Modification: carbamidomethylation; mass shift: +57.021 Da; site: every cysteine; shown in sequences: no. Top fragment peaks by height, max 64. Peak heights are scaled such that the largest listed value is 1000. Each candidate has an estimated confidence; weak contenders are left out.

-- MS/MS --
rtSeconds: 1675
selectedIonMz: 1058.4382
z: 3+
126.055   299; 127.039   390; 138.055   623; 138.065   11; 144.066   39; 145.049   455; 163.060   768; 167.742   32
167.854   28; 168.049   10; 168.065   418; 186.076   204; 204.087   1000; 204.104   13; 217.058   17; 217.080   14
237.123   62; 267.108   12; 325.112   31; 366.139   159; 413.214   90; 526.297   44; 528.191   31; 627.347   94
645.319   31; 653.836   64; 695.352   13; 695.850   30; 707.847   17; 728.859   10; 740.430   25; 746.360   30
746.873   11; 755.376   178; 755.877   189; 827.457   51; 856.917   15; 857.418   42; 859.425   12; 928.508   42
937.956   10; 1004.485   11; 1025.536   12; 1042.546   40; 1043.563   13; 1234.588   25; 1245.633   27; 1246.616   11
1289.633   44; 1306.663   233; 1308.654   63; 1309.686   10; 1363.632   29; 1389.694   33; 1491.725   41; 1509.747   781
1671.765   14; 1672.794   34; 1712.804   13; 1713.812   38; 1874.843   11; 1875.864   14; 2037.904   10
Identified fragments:
y3 +HEK 413.214
y4 +I 526.297
y5 +T 627.347
y6 +I 740.430
y7 +S 827.457
y8 +T 928.508
y9 +N 1042.546
y9-NH3 1025.536
a2 237.123
HexNAc fragment 138.055
HexNAc fragment 144.066
HexNAc-2H2O 168.065
HexNAc-H2O 186.076
HexNAc 204.087
HexHexNAc 366.139
Hex2HexNAc 528.191
Y0^2+ 653.836
Y1^2+ 755.376
Y2^2+ 856.917
Y0 1306.663
Y1 1509.747
Y2 1712.804
int HE 267.108
Y1^2+ 13C 755.877
Y2^2+ 13C 857.418
Y2 13C 1713.812
Suggested sequence: TYN(+1864.63)TSITIHEK as its M+2 isotope
Match confidence: 90%
Other candidates: none close
Modifications: an N-glycan of composition HexNAc2Hex9 on N3 | Molecular formula: C127H207N17O75 | Calculated mass: 3170.2906 Da | Explained intensity: 63% | Cleavages seen: 7 of 10 | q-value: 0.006 | Source protein: Mucin-2 (Fcgbpl1, E9PVG8)

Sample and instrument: This sample is of Mus musculus origin. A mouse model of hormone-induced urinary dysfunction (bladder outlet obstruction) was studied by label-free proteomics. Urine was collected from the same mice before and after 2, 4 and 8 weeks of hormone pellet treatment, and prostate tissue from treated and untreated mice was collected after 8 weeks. Conditions of this sample: material: prostate; treatment: untreated; time: 8 weeks. Digested with trypsin. Setup: Q Exactive, HCD.